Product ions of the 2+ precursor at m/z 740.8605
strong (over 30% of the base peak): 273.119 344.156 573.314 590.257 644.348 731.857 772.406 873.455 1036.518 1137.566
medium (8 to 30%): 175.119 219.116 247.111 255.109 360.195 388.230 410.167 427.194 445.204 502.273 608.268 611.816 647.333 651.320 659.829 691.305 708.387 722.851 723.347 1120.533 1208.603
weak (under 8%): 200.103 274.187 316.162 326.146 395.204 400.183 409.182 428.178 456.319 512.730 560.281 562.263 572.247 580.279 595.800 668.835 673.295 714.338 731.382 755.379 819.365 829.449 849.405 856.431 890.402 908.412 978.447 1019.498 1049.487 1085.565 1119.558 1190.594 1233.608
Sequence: GSQATYTQAANNVR (confidence 0.99)
Mods: none | Monoisotopic mass: 1479.7066 Da | Cleavages seen: 12 of 13 | Measured neutral mass: 1479.706 Da | Residues the ladder does not order: G1-S2
Annotation: y1 = 175.119; y2 = 274.187; y3 = 388.230; y4 = 502.273; y5 = 573.314; y6 = 644.348; y7 = 772.406; y8 = 873.455; y9 = 1036.518; y10 = 1137.566; y11 = 1208.603; y12²⁺ = 668.835; b3 = 273.119; b4 = 344.156; b5 = 445.204; b6 = 608.268; b9 = 908.412; y7-NH3 = 755.379; y8-NH3 = 856.431; y9-NH3 = 1019.498; y10-H2O = 1119.558; y10-NH3 = 1120.533; y10-H2O²⁺ = 560.281; y11-H2O = 1190.594; y11-H2O²⁺ = 595.800; y12-H2O²⁺ = 659.829; b3-H2O = 255.109; b4-H2O = 326.146; b5-H2O = 427.194; b5-NH3 = 428.178; b6-H2O = 590.257; b7-H2O = 691.305; b8-H2O = 819.365; b9-H2O = 890.402; a4 = 316.162; prec-H2O²⁺ = 731.857; int(QA) = 200.103

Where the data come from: Experimental condition: run type: standard. The technique used to fragment the peptides was HCD. Material: synthetic peptides.